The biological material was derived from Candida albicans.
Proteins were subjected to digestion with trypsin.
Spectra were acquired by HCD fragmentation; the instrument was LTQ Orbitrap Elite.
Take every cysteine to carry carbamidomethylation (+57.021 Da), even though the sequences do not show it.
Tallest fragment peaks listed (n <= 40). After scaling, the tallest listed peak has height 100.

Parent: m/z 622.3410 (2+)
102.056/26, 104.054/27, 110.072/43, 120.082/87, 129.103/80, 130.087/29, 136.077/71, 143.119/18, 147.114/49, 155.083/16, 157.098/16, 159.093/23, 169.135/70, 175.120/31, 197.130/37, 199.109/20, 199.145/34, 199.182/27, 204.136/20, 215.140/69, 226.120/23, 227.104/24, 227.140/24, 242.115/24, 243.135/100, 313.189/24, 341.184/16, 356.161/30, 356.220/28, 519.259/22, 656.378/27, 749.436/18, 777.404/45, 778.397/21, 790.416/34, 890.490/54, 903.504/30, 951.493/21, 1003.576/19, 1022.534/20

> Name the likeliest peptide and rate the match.
SGPVLATVWEGK (prob. 99%)

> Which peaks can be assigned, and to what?
immonium E at 102.056 | y1-H2O at 129.103 | y1-NH3 at 130.087 | y1 at 147.114 | immonium W at 159.093 | y2 at 204.136 | b3 at 242.115 | a4 at 313.189 | b4 at 341.184 | y4 at 519.259 | y7 at 790.416 | y8 at 903.504 | b10-H2O at 1022.534